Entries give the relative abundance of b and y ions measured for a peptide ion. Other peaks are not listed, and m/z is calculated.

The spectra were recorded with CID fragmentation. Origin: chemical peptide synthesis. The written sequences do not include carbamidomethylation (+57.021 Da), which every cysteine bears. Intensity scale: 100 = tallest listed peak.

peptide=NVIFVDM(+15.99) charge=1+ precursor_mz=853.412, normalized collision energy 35
281.080 13 y2
327.203 25 b3
380.149 19 y3
474.271 49 b4
527.217 100 y4
573.340 87 b5
640.301 60 y5
688.366 41 b6
739.370 6 y6

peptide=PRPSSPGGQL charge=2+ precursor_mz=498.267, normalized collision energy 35
254.161 26 b2
260.160 2 y2
340.180 5 b7++
368.690 2 b8++
432.720 100 b9++
438.246 3 b4
471.256 26 y5
525.278 23 b5
558.288 4 y6
622.331 2 b6
679.352 6 b7
736.374 9 b8
742.373 26 y8
864.432 7 b9

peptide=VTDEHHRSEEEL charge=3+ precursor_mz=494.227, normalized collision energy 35
201.123 2 b2
518.744 2 y8++
546.247 2 b9++
583.265 3 y9++
610.768 9 b10++
640.779 17 y10++
675.289 100 b11++
691.303 31 y11++

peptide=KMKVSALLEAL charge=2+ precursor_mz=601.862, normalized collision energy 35
203.139 6 y2
260.143 4 b2
332.182 5 y3
379.733 2 b7++
388.238 4 b3
436.275 7 b8++
445.266 8 y4
472.295 4 y9++
487.306 21 b4
500.797 38 b9++
536.315 100 b10++
537.815 8 y10++
558.350 17 y5
574.338 15 b5
629.387 2 y6
645.375 9 b6
716.419 7 y7
758.459 23 b7
815.487 3 y8
871.543 33 b8
943.582 10 y9
1000.586 22 b9
1071.623 5 b10
1074.623 14 y10

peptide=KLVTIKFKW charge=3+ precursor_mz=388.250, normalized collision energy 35
205.097 30 y1
304.681 20 y4++
341.255 20 b3
342.244 30 b6++
461.281 40 y7++
479.826 30 b8++
480.261 100 y3
517.823 80 y8++